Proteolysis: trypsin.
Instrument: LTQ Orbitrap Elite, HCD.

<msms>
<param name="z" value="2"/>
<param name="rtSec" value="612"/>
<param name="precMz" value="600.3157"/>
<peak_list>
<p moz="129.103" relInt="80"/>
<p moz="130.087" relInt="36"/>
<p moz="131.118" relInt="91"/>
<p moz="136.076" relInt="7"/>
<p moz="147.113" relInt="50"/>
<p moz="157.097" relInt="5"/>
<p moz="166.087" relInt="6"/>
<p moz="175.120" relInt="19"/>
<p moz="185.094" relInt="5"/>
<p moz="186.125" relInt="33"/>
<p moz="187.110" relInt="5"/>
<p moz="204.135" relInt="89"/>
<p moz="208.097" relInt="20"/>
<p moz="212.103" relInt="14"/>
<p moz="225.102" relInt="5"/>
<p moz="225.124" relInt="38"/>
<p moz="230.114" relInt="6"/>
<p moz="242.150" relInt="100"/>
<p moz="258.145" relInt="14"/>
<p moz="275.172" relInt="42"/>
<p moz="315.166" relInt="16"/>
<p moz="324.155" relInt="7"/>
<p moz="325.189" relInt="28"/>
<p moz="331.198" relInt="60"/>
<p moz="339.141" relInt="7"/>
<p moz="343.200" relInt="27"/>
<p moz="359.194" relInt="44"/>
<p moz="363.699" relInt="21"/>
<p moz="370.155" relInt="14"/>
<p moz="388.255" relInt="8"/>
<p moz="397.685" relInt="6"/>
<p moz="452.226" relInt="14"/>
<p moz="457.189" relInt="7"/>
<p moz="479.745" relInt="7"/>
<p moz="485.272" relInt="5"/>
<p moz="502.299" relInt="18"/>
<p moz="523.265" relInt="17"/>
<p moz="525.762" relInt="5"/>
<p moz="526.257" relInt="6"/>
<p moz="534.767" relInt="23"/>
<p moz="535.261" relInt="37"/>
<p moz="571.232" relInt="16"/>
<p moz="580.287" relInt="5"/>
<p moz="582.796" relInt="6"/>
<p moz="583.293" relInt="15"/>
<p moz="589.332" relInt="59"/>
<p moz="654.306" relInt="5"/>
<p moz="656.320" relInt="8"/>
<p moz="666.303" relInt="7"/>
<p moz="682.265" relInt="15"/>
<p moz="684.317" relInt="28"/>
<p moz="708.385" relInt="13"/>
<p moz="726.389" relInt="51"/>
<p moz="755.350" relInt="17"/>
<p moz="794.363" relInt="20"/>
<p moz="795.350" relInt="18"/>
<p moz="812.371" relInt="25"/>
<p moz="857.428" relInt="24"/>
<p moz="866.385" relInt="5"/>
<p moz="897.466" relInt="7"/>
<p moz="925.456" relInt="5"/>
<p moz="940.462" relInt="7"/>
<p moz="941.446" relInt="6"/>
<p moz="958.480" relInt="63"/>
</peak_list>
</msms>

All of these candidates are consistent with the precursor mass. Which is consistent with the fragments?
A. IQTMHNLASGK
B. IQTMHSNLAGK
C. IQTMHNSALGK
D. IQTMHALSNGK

Pick B, IQTMHSNLAGK.

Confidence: near certain
Peak labels: 147.113 (y1); 204.135 (y2); 275.172 (y3); 388.255 (y4); 502.299 (y5); 589.332 (y6); 726.389 (y7); 363.699 (y7++); 857.428 (y8); 958.480 (y9); 479.745 (y9++); 242.150 (b2); 343.200 (b3); 812.371 (b7); 925.456 (b8); 129.103 (y1-H2O); 130.087 (y1-NH3); 186.125 (y2-H2O); 187.110 (y2-NH3); 258.145 (y3-NH3); 485.272 (y5-NH3); 708.385 (y7-H2O); 940.462 (y9-H2O); 941.446 (y9-NH3); 534.767 (y10-H2O++); 535.261 (y10-NH3++); 225.124 (b2-NH3); 325.189 (b3-H2O); 794.363 (b7-H2O); 795.350 (b7-NH3); 397.685 (b7-H2O++); 897.466 (a8); 212.103 (internal-QT-H2O); 230.114 (internal-QT); 315.166 (internal-SNL); 339.141 (internal-HSN); 370.155 (internal-TMH); 452.226 (internal-HSNL); 457.189 (internal-TMHS)